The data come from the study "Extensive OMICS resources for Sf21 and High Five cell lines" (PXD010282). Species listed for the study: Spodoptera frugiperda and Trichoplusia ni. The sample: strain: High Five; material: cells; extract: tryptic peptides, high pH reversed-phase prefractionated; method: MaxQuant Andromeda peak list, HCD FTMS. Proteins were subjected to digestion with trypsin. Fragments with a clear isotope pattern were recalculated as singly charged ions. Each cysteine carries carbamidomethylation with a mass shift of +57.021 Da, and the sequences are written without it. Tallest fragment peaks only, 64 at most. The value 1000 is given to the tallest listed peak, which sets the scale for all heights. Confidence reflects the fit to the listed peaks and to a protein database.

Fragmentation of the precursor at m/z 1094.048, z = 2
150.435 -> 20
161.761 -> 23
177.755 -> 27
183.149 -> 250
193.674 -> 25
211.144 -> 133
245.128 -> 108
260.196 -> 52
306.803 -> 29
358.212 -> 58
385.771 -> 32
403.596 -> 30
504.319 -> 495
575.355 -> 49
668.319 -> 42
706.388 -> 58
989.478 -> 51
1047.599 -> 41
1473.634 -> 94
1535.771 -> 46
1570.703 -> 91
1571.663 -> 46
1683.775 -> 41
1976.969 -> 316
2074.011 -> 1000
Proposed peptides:
1. LPPSEEKEDDLLDMAPFLK, probability 90%
Calculated mass: 2186.0817 Da; Backbone bonds with an ion: 7 of 18; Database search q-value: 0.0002; Source protein: Adrenodoxin-like protein, mitochondrial (LOC113505577, A0A7E5WUE0); Precursor neutral mass: 2186.081 Da; Order taken from the database: P3-D10, L11-D13, P16-F17, L18-K19
Fragment matches: y2 260.196; y4 504.319; y5 575.355; y6 706.388; y9 1047.599; y17 1976.969; y18 2074.011; b2 211.144; b15 1683.775; a2 183.149; internal-PF 245.128; internal-PFL 358.212